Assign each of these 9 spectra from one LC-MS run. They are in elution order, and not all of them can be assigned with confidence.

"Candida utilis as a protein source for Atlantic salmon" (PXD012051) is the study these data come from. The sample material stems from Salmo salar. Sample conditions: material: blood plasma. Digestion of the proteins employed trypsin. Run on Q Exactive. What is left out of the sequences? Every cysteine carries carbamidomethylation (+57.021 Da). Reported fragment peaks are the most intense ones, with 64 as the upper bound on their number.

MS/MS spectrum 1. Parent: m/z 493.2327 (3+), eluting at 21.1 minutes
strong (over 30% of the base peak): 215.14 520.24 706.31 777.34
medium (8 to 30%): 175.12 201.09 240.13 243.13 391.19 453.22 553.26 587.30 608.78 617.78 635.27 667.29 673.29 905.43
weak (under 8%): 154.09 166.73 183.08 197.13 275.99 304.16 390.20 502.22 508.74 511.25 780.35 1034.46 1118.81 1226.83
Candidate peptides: no confident match

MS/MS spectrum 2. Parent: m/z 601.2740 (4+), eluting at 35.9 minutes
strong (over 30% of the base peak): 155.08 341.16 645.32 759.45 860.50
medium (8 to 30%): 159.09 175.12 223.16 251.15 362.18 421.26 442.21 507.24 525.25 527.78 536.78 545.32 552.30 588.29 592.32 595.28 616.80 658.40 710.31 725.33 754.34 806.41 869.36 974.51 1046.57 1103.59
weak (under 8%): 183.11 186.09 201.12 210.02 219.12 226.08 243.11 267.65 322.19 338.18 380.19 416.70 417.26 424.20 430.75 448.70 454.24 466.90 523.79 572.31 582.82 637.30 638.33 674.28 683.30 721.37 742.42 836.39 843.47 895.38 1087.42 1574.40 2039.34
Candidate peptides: no confident match

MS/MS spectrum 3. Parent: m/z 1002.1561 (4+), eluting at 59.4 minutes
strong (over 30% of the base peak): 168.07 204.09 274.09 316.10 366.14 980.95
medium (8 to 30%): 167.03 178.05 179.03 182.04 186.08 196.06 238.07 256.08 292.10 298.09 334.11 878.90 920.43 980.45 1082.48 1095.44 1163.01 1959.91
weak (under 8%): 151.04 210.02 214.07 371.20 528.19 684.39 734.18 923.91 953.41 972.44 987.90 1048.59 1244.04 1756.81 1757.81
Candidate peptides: unknown

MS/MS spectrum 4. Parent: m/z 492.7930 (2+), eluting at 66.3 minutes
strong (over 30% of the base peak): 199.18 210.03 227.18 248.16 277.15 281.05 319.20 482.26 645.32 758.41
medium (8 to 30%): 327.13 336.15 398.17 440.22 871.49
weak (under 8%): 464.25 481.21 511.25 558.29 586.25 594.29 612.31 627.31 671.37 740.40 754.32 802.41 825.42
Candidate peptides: unknown

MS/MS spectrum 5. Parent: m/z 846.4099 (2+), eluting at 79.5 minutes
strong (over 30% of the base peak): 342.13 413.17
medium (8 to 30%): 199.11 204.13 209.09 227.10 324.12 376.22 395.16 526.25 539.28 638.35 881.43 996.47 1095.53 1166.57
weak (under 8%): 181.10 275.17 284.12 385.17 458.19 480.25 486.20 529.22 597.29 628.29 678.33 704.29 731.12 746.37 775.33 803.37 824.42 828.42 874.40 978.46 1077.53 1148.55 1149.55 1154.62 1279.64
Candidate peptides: unassigned

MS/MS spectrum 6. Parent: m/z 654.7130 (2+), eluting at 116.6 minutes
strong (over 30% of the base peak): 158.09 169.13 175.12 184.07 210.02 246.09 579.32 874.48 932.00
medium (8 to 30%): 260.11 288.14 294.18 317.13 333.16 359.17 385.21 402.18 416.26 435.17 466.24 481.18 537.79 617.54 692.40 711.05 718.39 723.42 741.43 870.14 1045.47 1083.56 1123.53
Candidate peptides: unknown

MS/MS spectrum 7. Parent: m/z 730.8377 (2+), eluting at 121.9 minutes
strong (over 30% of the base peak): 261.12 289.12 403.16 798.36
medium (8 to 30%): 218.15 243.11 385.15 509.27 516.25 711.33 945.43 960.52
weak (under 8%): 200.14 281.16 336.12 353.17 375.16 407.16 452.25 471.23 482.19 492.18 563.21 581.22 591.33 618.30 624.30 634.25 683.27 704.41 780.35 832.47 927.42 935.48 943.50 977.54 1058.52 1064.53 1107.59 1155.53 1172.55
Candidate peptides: unidentified

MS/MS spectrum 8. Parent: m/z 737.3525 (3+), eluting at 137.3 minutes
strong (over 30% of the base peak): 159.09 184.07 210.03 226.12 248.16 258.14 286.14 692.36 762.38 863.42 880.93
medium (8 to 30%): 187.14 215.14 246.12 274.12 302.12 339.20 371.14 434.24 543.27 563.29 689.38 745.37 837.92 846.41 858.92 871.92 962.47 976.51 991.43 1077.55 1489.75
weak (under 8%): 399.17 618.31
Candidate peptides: unknown

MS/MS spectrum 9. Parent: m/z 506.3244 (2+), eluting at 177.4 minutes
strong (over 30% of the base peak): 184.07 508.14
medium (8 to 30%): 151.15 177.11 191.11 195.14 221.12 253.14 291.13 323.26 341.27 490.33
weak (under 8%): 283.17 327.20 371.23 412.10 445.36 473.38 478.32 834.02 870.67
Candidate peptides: unidentified